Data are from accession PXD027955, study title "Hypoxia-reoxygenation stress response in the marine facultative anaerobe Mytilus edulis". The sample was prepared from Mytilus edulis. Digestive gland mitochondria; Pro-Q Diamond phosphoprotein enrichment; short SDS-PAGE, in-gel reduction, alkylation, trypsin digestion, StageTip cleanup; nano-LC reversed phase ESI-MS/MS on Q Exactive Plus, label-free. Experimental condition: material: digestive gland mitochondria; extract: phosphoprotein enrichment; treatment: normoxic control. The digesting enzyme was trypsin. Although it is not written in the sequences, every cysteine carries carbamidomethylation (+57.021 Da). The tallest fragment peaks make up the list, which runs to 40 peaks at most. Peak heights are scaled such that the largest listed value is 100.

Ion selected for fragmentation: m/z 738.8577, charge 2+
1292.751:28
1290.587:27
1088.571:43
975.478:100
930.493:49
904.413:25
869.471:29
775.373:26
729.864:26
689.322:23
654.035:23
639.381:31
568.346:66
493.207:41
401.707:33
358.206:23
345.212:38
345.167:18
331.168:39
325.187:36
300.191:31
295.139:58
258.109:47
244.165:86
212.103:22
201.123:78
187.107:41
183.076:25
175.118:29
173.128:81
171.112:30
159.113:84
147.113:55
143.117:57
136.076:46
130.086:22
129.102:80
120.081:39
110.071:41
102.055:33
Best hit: SVDSLAEIEEQEK (probable)
Modified residues: none | Bond coverage: 5 of 12 | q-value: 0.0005 | Neutral mass: 1475.701 Da
Peak annotations: 102.06 [Imm-E], 129.10 [y1-H2O], 130.09 [y1-NH3], 147.11 [y1], 159.11 [a2], 187.11 [b2], 729.86 [prec-H2O 2+], 775.37 [y6], 904.41 [y7], 975.48 [y8], 1290.59 [y11]